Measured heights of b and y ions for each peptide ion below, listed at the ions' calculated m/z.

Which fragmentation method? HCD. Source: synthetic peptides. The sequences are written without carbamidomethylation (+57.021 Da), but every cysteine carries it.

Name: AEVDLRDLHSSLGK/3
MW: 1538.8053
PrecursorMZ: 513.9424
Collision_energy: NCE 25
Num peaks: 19
147.113 56 y1
201.087 292 b2
204.134 72 y2
300.155 10 b3
314.674 81 y6^2
317.218 14 y3
371.216 401 y7^2
404.250 16 y4
491.282 137 y5
525.272 72 b9^2
563.322 288 y10^2
568.788 37 b10^2
620.836 341 y11^2
628.341 64 y6
670.370 999 y12^2
697.357 90 b13^2
734.891 225 y13^2
799.394 236 b7
912.479 53 b8

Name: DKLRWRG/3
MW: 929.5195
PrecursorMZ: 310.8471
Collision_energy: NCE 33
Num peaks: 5
232.140 32 y2
287.664 93 y4^2
344.206 999 y5^2
408.254 493 y6^2
418.220 111 y3

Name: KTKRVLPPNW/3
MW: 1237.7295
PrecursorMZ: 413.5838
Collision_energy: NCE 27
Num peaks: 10
205.097 444 y1
230.150 14 b2
319.140 23 y2
363.753 73 b6^2
412.279 329 b7^2
460.806 291 b8^2
513.246 19 y4
517.827 999 b9^2
613.414 14 b5
726.498 213 b6

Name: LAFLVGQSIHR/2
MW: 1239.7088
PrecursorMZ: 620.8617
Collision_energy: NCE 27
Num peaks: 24
175.119 107 y1
185.128 136 b2
312.178 94 y2
332.197 501 b3
349.191 13 y6^2
398.725 80 y7^2
425.262 39 y3
445.281 253 b4
455.267 136 y8^2
512.294 103 y4
528.801 572 y9^2
544.349 115 b5
564.320 146 y10^2
601.371 19 b6
640.353 105 y5
697.374 999 y6
729.429 20 b7
796.442 686 y7
816.461 9 b8
909.526 230 y8
929.545 3 b9
1056.595 113 y9
1066.604 51 b10
1127.632 12 y10

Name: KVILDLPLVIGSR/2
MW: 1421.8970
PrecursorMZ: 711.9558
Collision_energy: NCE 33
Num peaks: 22
175.119 49 y1
228.171 157 b2
262.151 13 y2
319.172 76 y3
341.255 221 b3
371.235 20 y7^2
427.777 5 y8^2
432.257 86 y4
454.339 135 b4
531.325 41 y5
569.366 145 b5
644.409 34 y6
682.450 129 b6
741.462 999 y7
854.546 572 y8
892.587 16 b8
969.573 652 y9
991.655 25 b9
1082.657 641 y10
1104.739 12 b10
1195.741 725 y11
1294.809 190 y12

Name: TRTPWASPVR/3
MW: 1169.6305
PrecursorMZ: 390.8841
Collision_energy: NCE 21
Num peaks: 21
175.119 71 y1
186.124 258 y3^2
228.632 18 b4^2
229.640 354 y4^2
258.156 55 b2
265.158 14 y5^2
274.187 50 y2
321.672 391 b5^2
357.190 283 b6^2
358.198 10 y6^2
359.204 224 b3
371.240 874 y3
400.706 221 b7^2
456.257 44 b4
457.248 38 y8^2
458.272 999 y4
529.309 825 y5
642.336 404 b5
713.373 370 b6
715.389 55 y6
800.405 53 b7

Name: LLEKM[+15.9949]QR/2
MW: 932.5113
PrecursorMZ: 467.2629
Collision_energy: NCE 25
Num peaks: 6
175.119 178 y1
227.175 245 b2
354.179 111 y5^2
410.721 109 y6^2
707.350 999 y5
820.435 150 y6

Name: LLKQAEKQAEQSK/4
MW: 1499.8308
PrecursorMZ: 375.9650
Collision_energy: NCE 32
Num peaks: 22
147.113 528 y1
227.175 85 b2
234.145 869 y2
340.177 51 y9^3
362.203 283 y3
409.722 249 y7^2
425.561 139 y11^3
452.249 50 b12^3
463.256 73 y12^3
474.243 183 y8^2
483.329 92 b4
491.246 363 y4
509.762 210 y9^2
562.283 999 y5
570.325 81 b10^2
573.791 237 y10^2
637.839 292 y11^2
683.409 49 b6
690.342 390 y6
818.437 170 y7
947.479 103 y8
1018.516 111 y9

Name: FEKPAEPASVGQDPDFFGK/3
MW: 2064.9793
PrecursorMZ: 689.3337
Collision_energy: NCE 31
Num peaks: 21
147.113 207 y1
204.134 176 y2
277.118 99 b2
351.203 170 y3
355.679 121 y6^2
400.203 303 b7^2
435.721 75 b8^2
479.237 202 b9^2
498.271 159 y4
573.303 78 b5
613.298 104 y5
702.346 406 b6
710.351 999 y6
825.378 362 y7
870.436 179 b8
953.436 136 y8
957.468 215 b9
1010.458 720 y9
1056.536 119 b10
1109.526 96 y10
1196.558 163 y11